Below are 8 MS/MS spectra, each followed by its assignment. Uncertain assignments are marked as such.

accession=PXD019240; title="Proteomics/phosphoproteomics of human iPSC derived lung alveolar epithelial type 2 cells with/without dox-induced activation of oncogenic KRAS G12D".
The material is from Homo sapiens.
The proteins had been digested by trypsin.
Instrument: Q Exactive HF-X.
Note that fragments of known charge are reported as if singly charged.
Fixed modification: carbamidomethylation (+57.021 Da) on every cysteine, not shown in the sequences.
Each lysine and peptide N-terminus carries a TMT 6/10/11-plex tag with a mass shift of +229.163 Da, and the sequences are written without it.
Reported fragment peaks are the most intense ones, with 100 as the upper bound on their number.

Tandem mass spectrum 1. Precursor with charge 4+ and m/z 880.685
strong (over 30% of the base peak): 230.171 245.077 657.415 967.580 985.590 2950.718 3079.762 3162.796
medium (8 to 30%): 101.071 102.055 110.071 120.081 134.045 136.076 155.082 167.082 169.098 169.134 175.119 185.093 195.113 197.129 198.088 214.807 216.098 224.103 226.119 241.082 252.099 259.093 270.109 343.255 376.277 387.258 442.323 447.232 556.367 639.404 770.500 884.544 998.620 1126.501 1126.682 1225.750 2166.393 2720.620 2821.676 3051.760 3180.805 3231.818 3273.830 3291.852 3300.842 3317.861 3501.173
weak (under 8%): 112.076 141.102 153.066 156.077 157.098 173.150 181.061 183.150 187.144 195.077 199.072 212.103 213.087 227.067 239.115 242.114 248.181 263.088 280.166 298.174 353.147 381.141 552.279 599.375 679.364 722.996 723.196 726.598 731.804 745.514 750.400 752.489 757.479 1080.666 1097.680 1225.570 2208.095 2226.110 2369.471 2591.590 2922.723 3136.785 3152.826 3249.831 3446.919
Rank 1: LVNTLNTIPSLGQS[Phospho]PGPVVVS[Phospho]NNSSAHGSQR 40% or LVNTLNTIPSLGQS[Phospho]PGPVVVSNNSS[Phospho]AHGSQR 15% or LVNTLNTIPS[Phospho]LGQSPGPVVVS[Phospho]NNSSAHGSQR 15% or LVNTLNTIPSLGQS[Phospho]PGPVVVSNNS[Phospho]SAHGSQR 10%
Annotation, assuming the first: 101.071 = imm(Q) | 110.071 = imm(H) | 175.119 = y1 | 230.171 = whole tag | 280.166 = IPS-H2O internal | 298.174 = IPS internal | 343.255 = b1 | 442.323 = b2 | 447.232 = y4 | 556.367 = b3 | 639.404 = b4-H2O | 657.415 = b4 | 752.489 = b5-H2O | 770.500 = b5 | 884.544 = b6 | 967.580 = b7-H2O | 985.590 = b7 | 1080.666 = b8-H2O | 1126.501 = y11-H3PO4 | 1225.570 = y12-H3PO4

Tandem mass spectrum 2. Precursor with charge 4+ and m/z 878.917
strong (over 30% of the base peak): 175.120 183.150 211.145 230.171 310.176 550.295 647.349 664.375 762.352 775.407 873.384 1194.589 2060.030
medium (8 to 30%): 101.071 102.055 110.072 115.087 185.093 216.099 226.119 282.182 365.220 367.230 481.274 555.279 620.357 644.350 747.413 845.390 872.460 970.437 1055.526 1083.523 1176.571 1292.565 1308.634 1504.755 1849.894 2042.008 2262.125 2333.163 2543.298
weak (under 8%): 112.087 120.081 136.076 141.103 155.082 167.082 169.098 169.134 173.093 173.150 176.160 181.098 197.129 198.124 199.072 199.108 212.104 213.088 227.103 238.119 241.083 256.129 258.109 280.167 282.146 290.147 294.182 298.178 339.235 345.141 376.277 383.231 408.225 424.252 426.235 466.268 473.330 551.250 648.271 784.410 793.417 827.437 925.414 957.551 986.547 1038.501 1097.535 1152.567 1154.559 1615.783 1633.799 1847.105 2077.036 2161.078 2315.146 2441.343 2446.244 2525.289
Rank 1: HGGS[Phospho]PQPLATTPLSQEPVNPPSEAS[Phospho]PTRDR 90% or HGGS[Phospho]PQPLATTPLSQEPVNPPS[Phospho]EASPTRDR 5%
Annotation, assuming the first: 101.071 = imm(Q) | 102.055 = imm(E) | 110.072 = imm(H) | 112.087 = imm(R-NH3) | 155.082 = AT-H2O internal | 167.082 = PS-H2O internal | 169.134 = PV-CO internal | 173.093 = AT internal | 175.120 = y1 | 181.098 = TP-H2O internal | 183.150 = PL-CO internal | 185.093 = PS internal | 197.129 = PV internal | 198.124 = PQ-CO internal | 199.108 = TP internal | 211.145 = PL internal | 212.104 = NP internal | 216.099 = SQ internal | 226.119 = PQ internal | 227.103 = EP internal | 230.171 = whole tag | 258.109 = QE internal | 280.167 = PLS-H2O internal | 282.146 = PPS internal | 282.182 = PLA internal | 290.147 = y2 | 298.178 = PLS internal | 339.235 = a1 | 345.141 = SQE internal | 367.230 = b1 | 383.231 = PLAT internal | 408.225 = PVNP internal | 424.252 = b2 | 426.235 = PLSQ internal | 481.274 = b3 | 550.295 = b4-H3PO4 | 555.279 = PLSQE internal | 644.350 = y5 | 647.349 = b5-H3PO4 | 648.271 = b4 | 775.407 = b6-H3PO4 | 784.410 = y7-H3PO4 | 845.390 = a6 | 872.460 = b7-H3PO4 | 873.384 = b6 | 970.437 = b7 | 1055.526 = a8 | 1083.523 = b8 | 1097.535 = y10-H3PO4 | 1154.559 = b9 | 1194.589 = y11-H3PO4 | 1292.565 = y11 | 1308.634 = y12-H3PO4 | 1504.755 = y14-H3PO4 | 1633.799 = y15-H3PO4

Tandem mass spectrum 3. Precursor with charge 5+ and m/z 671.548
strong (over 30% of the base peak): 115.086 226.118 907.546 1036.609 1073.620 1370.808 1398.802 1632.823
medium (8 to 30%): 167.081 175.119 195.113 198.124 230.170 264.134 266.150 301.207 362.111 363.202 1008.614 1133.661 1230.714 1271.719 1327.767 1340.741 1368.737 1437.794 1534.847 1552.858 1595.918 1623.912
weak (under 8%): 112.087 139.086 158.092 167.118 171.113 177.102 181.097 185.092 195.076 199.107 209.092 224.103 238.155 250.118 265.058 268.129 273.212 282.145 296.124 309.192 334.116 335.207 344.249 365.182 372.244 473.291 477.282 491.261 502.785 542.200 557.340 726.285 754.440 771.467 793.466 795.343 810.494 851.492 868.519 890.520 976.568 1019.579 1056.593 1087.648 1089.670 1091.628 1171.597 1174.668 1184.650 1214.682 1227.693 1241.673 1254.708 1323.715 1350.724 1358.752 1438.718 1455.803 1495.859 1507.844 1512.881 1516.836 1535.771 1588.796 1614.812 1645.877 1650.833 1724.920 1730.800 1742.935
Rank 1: AATAARPPAPPPAPQPPS[Phospho]PTPS[Phospho]PPRPTLAR 95%
Annotation: 112.087 = imm(R-NH3) | 158.092 = y1-NH3 | 167.118 = PP-CO internal | 171.113 = PT-CO internal | 175.119 = y1 | 181.097 = PT-H2O internal | 195.113 = PP internal | 198.124 = PQ-CO internal | 199.107 = PT internal | 226.118 = PQ internal | 230.170 = whole tag | 265.058 = PS[Phospho] internal | 266.150 = PPA internal | 273.212 = a1 | 301.207 = b1 | 344.249 = a2 | 362.111 = PPS[Phospho] internal | 363.202 = PPAP internal | 372.244 = b2 | 473.291 = b3 | 491.261 = PPAPQ internal | 557.340 = y5 | 754.440 = b6-NH3 | 771.467 = b6 | 793.466 = y7-NH3 | 810.494 = y7 | 851.492 = b7-NH3 | 868.519 = b7 | 890.520 = y8-NH3 | 907.546 = y8 | 976.568 = y9-H3PO4 | 1008.614 = a9 | 1019.579 = b9-NH3 | 1036.609 = b9 | 1073.620 = y10-H3PO4 | 1133.661 = b10 | 1171.597 = y10 | 1174.668 = y11-H3PO4 | 1230.714 = b11 | 1271.719 = y12-H3PO4 | 1327.767 = b12 | 1370.808 = a13 | 1398.802 = b13 | 1438.718 = y13-H3PO4 | 1495.859 = b14 | 1535.771 = y14-H3PO4 | 1595.918 = a15 | 1623.912 = b15 | 1632.823 = y15-H3PO4 | 1730.800 = y15

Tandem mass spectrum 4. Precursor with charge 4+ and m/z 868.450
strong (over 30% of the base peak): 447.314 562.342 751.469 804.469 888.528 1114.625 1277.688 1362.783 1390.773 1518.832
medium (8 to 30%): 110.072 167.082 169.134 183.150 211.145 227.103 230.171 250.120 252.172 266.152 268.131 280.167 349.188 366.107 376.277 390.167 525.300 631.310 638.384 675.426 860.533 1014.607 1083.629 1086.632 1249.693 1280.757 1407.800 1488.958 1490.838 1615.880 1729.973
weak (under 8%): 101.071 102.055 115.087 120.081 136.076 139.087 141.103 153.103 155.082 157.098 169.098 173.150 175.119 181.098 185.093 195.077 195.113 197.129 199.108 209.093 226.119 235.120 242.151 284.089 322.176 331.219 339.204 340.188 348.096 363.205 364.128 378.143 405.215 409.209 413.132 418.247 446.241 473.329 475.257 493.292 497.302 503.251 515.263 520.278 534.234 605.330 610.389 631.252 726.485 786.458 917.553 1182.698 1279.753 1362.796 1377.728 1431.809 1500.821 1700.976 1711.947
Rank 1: TGHILHPEYLQPLPST[Phospho]PVS[Phospho]PIELDAK 65% or TGHILHPEYLQPLPS[Phospho]TPVS[Phospho]PIELDAK 30%
Annotation, assuming the first: 101.071 = imm(Q) | 102.055 = imm(E) | 110.072 = imm(H) | 136.076 = imm(Y) | 157.098 = PS-CO internal | 167.082 = PS-H2O internal | 169.134 = PV-CO internal | 183.150 = PL-CO internal | 185.093 = PS internal | 197.129 = PV internal | 199.108 = PE-CO internal | 209.093 = PE-H2O internal | 211.145 = PL internal | 226.119 = QP internal | 227.103 = PE internal | 230.171 = whole tag | 235.120 = HP internal | 242.151 = LQ internal | 322.176 = PIE-H2O internal | 331.219 = b1 | 339.204 = LQP internal | 340.188 = PIE internal | 348.096 = PST[Phospho]-H2O internal | 364.128 = PVS[Phospho] internal | 366.107 = PST[Phospho] internal | 376.277 = y1 | 378.143 = T[Phospho]PV internal | 390.167 = PEY internal | 405.215 = YLQ internal | 447.314 = y2 | 493.292 = b7++ | 497.302 = a3 | 503.251 = PEYL internal | 525.300 = b3 | 562.342 = y3 | 610.389 = a4 | 631.310 = PEYLQ internal | 638.384 = b4 | 675.426 = y4 | 751.469 = b5 | 786.458 = y5-H2O | 804.469 = y5 | 860.533 = a6 | 888.528 = b6 | 917.553 = y6 | 1014.607 = y7 | 1083.629 = y8-H3PO4 | 1086.632 = a8 | 1114.625 = b8 | 1182.698 = y9-H3PO4 | 1249.693 = a9 | 1277.688 = b9 | 1279.753 = y10-H3PO4 | 1362.783 = a10 | 1377.728 = y10 | 1390.773 = b10 | 1490.838 = a11 | 1500.821 = b11-H2O | 1518.832 = b11 | 1615.880 = b12 | 1711.947 = b13-NH3

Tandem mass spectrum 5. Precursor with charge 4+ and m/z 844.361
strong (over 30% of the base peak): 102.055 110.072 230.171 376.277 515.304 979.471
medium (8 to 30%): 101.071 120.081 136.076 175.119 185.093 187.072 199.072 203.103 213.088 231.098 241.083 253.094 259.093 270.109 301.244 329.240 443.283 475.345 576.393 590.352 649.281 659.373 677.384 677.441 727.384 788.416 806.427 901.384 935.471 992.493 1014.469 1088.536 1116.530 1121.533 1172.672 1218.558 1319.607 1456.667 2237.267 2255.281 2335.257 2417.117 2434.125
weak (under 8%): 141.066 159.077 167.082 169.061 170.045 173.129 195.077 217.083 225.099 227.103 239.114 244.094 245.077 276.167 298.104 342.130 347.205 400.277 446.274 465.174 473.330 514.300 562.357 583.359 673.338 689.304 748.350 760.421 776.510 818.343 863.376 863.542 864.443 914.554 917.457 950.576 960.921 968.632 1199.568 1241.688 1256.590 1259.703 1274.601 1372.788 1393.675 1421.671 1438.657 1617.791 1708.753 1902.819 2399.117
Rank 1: VNFSEEGETEEDDQDS[Phospho]S[Phospho]HSSVTTVK 60% or VNFSEEGET[Phospho]EEDDQDS[Phospho]SHSSVTTVK 20% or VNFSEEGET[Phospho]EEDDQDSS[Phospho]HSSVTTVK 10%
Annotation, assuming the first: 101.071 = imm(Q) | 102.055 = imm(E) | 110.072 = imm(H) | 120.081 = imm(F) | 230.171 = whole tag | 301.244 = a1 | 329.240 = b1 | 376.277 = y1 | 443.283 = b2 | 475.345 = y2 | 562.357 = a3 | 576.393 = y3 | 590.352 = b3 | 659.373 = b4-H2O | 677.384 = b4 | 677.441 = y4 | 776.510 = y5 | 788.416 = b5-H2O | 806.427 = b5 | 863.542 = y6 | 917.457 = b6-H2O | 935.471 = b6 | 950.576 = y7 | 992.493 = b7 | 1121.533 = b8

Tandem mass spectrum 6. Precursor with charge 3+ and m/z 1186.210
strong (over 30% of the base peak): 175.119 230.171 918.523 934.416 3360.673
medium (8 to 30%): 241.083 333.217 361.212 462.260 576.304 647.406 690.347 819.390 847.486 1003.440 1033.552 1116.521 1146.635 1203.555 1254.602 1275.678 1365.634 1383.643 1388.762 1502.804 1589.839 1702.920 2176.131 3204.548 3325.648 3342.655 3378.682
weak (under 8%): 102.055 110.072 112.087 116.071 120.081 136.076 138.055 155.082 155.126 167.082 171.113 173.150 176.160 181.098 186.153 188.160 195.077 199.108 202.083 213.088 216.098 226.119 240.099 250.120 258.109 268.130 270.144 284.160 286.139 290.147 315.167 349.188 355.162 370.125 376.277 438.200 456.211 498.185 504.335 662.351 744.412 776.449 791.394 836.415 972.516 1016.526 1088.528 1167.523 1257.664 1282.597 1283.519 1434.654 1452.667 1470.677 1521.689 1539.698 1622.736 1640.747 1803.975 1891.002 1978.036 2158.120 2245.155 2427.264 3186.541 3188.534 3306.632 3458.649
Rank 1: MTNNEDS[Phospho]LS[Phospho]PTSSTLSNLELDAAEKDR 85% or MTNNEDS[Phospho]LSPT[Phospho]SSTLSNLELDAAEKDR 10%
Annotation, assuming the first: 102.055 = imm(E) | 112.087 = imm(R-NH3) | 171.113 = PT-CO internal | 175.119 = y1 | 181.098 = PT-H2O internal | 199.108 = PT internal | 202.083 = SN internal | 216.098 = TN internal | 230.171 = whole tag | 258.109 = DAA internal | 268.130 = PTS-H2O internal | 286.139 = PTS internal | 290.147 = y2 | 315.167 = LSN internal | 333.217 = a1 | 361.212 = b1 | 462.260 = b2 | 576.304 = b3 | 647.406 = y3 | 662.351 = a4 | 690.347 = b4 | 776.449 = y4 | 791.394 = a5 | 819.390 = b5 | 847.486 = y5 | 918.523 = y6 | 934.416 = b6 | 1003.440 = b7-H3PO4 | 1016.526 = y7-NH3 | 1033.552 = y7 | 1116.521 = b8-H3PO4 | 1146.635 = y8 | 1257.664 = y9-H2O | 1275.678 = y9 | 1283.519 = b9-H3PO4 | 1388.762 = y10 | 1502.804 = y11 | 1589.839 = y12 | 1702.920 = y13 | 1803.975 = y14 | 1891.002 = y15 | 1978.036 = y16 | 2158.120 = y18-H2O | 2176.131 = y18 | 2245.155 = y19-H3PO4

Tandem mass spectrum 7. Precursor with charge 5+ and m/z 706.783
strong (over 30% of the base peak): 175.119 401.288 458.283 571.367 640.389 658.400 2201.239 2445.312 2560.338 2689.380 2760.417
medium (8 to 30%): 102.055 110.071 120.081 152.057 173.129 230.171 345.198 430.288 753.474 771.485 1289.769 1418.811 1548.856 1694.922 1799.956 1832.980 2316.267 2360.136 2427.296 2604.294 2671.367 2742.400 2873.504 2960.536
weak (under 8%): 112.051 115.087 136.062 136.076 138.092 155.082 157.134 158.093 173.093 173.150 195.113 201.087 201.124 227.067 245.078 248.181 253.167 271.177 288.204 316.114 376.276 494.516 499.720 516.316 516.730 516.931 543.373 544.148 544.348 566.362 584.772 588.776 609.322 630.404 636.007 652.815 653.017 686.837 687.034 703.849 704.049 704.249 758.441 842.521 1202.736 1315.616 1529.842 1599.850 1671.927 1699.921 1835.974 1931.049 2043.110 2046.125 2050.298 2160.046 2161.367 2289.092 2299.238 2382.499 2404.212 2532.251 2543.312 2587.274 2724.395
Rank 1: DIISIAEDEDLRVHFEESSKLEDLLR 99%
Annotation: 102.055 = imm(E) | 110.071 = imm(H) | 120.081 = imm(F) | 158.093 = y1-NH3 | 173.093 = AE-CO internal | 173.129 = IS-CO internal | 175.119 = y1 | 201.087 = AE internal | 201.124 = IS internal | 227.067 = ED-H2O internal | 230.171 = whole tag | 245.078 = ED internal | 271.177 = y2-NH3 | 288.204 = y2 | 316.114 = AED internal | 345.198 = b1 | 401.288 = y3 | 430.288 = a2 | 458.283 = b2 | 516.316 = y4 | 543.373 = a3 | 571.367 = b3 | 630.404 = a4 | 640.389 = b4-H2O | 658.400 = b4 | 753.474 = b5-H2O | 758.441 = y6 | 771.485 = b5 | 842.521 = b6 | 1202.736 = y8 | 1289.769 = y9 | 1418.811 = y10 | 1529.842 = y11-H2O | 1599.850 = b12 | 1694.922 = y12 | 1835.974 = b14 | 1931.049 = y14 | 2427.296 = y18-NH3 | 2671.367 = y20-NH3 | 2742.400 = y21-NH3

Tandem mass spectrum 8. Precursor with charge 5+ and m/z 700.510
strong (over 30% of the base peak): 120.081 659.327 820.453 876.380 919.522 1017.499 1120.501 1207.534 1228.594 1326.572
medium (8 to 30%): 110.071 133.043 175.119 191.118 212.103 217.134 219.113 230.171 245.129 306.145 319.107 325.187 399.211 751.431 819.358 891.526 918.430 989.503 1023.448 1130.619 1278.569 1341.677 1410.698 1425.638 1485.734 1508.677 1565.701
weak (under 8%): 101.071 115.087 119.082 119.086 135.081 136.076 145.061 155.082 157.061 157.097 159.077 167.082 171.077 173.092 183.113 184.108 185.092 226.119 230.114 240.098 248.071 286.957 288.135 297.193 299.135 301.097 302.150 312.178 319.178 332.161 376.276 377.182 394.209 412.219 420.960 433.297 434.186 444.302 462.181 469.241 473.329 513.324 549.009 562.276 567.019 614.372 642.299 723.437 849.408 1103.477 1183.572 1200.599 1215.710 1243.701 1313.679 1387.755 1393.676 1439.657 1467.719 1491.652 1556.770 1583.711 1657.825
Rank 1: TLS[Phospho]THS[Phospho]VPNISGATCSAFASPFGCPYSHR 80% or TLST[Phospho]HS[Phospho]VPNISGATCSAFASPFGCPYSHR 15%
Annotation, assuming the first: 110.071 = imm(H) | 120.081 = imm(F) | 133.043 = imm(C(cam)) | 136.076 = imm(Y) | 145.061 = SG internal | 155.082 = AT-H2O internal | 157.097 = SP-CO internal | 159.077 = SA internal | 167.082 = SP-H2O internal | 173.092 = AT internal | 175.119 = y1 | 184.108 = PN-CO internal | 185.092 = SP internal | 191.118 = AF-CO internal | 212.103 = PN internal | 217.134 = PF-CO internal | 219.113 = AF internal | 230.114 = GAT internal | 230.171 = whole tag | 245.129 = PF internal | 248.071 = CS internal | 288.135 = SAF-H2O internal | 301.097 = CSA-H2O internal | 302.150 = PFG internal | 306.145 = SAF internal | 312.178 = y2 | 319.107 = CSA internal | 325.187 = PNI internal | 332.161 = SPF internal | 377.182 = SAFA internal | 399.211 = y3 | 412.219 = PNIS internal | 444.302 = b2 | 462.181 = PFGC internal | 469.241 = PNISG internal | 513.324 = b3-H3PO4 | 562.276 = y4 | 614.372 = b4-H3PO4 | 642.299 = y5-NH3 | 659.327 = y5 | 751.431 = b5-H3PO4 | 819.358 = y6 | 849.408 = b5 | 876.380 = y7 | 918.430 = b6-H3PO4 | 1017.499 = b7-H3PO4 | 1023.448 = y8 | 1103.477 = y9-NH3 | 1120.501 = y9 | 1207.534 = y10 | 1228.594 = b9-H3PO4 | 1278.569 = y11 | 1326.572 = b9 | 1341.677 = b10-H3PO4 | 1425.638 = y12 | 1439.657 = b10 | 1485.734 = b12-H3PO4 | 1508.677 = b11-H2O | 1556.770 = b13-H3PO4 | 1565.701 = b12-H2O | 1583.711 = b12 | 1657.825 = b14-H3PO4